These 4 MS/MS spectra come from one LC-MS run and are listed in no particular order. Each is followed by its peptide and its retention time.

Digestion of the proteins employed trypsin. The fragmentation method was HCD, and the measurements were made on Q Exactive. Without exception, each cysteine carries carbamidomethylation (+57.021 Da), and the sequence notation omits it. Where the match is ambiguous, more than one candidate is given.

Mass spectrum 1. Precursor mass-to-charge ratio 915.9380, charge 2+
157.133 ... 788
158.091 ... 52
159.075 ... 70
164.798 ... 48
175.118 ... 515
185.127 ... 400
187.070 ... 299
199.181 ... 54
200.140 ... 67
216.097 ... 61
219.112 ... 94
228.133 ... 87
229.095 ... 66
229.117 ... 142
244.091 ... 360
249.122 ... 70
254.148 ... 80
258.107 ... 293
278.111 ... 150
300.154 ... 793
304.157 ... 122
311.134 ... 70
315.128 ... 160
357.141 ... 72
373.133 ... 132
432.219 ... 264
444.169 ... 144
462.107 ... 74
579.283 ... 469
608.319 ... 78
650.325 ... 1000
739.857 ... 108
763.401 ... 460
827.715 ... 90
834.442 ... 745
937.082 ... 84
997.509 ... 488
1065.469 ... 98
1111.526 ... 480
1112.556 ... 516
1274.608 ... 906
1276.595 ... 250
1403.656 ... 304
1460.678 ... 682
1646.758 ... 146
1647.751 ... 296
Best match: AIDAGEYNYAIAFQER
Probability correct: 0.99
Fragment annotation: 175.12 y1, 304.16 y2, 432.22 y3, 579.28 y4, 650.33 y5, 763.40 y6, 834.44 y7, 997.51 y8, 1111.53 y9, 1274.61 y10, 1403.66 y11, 1460.68 y12, 1646.76 y14, 185.13 b2, 300.15 b3, 158.09 y1-NH3, 157.13 a2, 159.08 int DA-CO, 187.07 int DA, 219.11 int AF, 229.12 int ID, 244.09 int DAG, 258.11 int QE, 278.11 int YN, 373.13 int DAGE
Eluted at 103.1 min

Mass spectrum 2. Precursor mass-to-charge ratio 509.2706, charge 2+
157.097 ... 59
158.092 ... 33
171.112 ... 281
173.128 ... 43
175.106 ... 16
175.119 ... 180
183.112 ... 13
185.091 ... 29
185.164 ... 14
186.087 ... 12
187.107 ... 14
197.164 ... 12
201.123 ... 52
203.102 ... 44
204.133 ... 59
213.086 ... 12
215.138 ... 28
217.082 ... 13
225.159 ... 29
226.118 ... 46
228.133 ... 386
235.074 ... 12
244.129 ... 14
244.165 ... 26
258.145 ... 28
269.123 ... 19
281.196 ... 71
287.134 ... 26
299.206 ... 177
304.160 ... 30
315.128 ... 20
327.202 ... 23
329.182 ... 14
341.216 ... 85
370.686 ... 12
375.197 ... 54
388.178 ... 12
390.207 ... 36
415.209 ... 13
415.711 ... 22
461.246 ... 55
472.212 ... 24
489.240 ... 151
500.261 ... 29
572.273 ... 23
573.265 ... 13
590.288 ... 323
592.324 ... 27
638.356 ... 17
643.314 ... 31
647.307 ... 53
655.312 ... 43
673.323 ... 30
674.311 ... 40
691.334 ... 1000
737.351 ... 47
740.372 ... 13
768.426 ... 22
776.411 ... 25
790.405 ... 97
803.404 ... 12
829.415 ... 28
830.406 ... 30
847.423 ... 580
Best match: GLGVTTNAER
Probability correct: 0.99
Fragment annotation: 175.12 y1, 304.16 y2, 375.20 y3, 489.24 y4, 590.29 y5, 691.33 y6, 790.41 y7, 847.42 y8, 171.11 b2, 228.13 b3, 327.20 b4, 158.09 y1-NH3, 287.13 y2-NH3, 472.21 y4-NH3, 572.27 y5-H2O, 573.27 y5-NH3, 673.32 y6-H2O, 674.31 y6-NH3, 829.42 y8-H2O, 415.21 y8-H2O 2+, 299.21 a4, 500.26 parent-H2O 2+, 157.10 int GV, 173.13 int VT-CO, 175.11 int TT-CO, 183.11 int VT-H2O, 185.09 int TT-H2O, 186.09 int NA, 201.12 int VT, 203.10 int TT, 258.15 int GVT, 315.13 int NAE
Eluted at 35.6 min

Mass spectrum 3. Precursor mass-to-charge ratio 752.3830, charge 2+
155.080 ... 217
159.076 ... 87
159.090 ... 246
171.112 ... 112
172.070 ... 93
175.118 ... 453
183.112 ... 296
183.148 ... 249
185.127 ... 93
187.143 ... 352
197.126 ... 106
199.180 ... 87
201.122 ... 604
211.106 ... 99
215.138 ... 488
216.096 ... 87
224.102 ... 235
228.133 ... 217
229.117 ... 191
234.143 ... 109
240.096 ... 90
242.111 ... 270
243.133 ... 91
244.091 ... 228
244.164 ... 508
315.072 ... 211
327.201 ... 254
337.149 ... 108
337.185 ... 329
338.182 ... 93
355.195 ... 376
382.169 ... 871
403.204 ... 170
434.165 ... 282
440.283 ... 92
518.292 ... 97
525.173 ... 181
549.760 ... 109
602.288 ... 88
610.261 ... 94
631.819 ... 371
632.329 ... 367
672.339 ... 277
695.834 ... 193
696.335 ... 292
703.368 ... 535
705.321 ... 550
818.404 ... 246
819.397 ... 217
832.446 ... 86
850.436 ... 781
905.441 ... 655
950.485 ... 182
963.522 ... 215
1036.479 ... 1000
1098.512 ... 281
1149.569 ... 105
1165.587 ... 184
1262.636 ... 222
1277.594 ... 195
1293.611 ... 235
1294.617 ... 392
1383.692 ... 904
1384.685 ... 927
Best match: LPGSIMSLSNTGGGGR
Probability correct: 0.99
Fragment annotation: 175.12 y1, 403.20 y5, 705.32 y8, 818.40 y9, 905.44 y10, 1036.48 y11, 1149.57 y12, 1293.61 y14, 695.83 y15 2+, 355.20 b4, 337.19 b4-H2O, 183.15 a2, 327.20 a4, 172.07 int GGG, 216.10 int TGG, 224.10 int PGS-H2O, 242.11 int PGS, 696.34 y15 2+ isotope
Eluted at 85.1 min

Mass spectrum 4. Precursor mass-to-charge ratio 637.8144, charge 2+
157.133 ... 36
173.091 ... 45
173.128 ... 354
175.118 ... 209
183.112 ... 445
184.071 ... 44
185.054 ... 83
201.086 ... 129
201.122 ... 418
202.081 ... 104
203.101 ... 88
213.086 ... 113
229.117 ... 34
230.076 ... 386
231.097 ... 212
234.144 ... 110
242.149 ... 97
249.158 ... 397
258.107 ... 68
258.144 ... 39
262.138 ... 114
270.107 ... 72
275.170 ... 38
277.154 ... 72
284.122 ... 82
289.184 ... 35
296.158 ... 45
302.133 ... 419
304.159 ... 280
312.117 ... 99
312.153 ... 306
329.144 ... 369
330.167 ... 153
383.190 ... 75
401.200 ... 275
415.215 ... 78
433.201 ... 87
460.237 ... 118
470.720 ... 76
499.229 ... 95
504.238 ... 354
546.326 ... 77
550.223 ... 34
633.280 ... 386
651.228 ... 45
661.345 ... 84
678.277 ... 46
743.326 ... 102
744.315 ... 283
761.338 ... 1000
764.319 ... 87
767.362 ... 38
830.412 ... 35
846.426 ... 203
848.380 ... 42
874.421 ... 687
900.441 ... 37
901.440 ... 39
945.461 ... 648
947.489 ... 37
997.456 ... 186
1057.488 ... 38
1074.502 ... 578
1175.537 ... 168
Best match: VTEAIQEAEER
Probability correct: 0.99
Fragment annotation: 175.12 y1, 304.16 y2, 433.20 y3, 504.24 y4, 633.28 y5, 761.34 y6, 874.42 y7, 945.46 y8, 1074.50 y9, 1175.54 y10, 201.12 b2, 330.17 b3, 401.20 b4, 743.33 y6-H2O, 744.32 y6-NH3, 183.11 b2-H2O, 312.15 b3-H2O, 383.19 b4-H2O, 173.13 a2, 173.09 int EA-CO, 201.09 int EA, 203.10 int TE-CO, 213.09 int TE-H2O, 231.10 int TE, 242.15 int IQ, 258.11 int QE, 284.12 int TEA-H2O, 302.13 int TEA, 329.14 int QEA, 415.22 int TEAI
Eluted at 45.2 min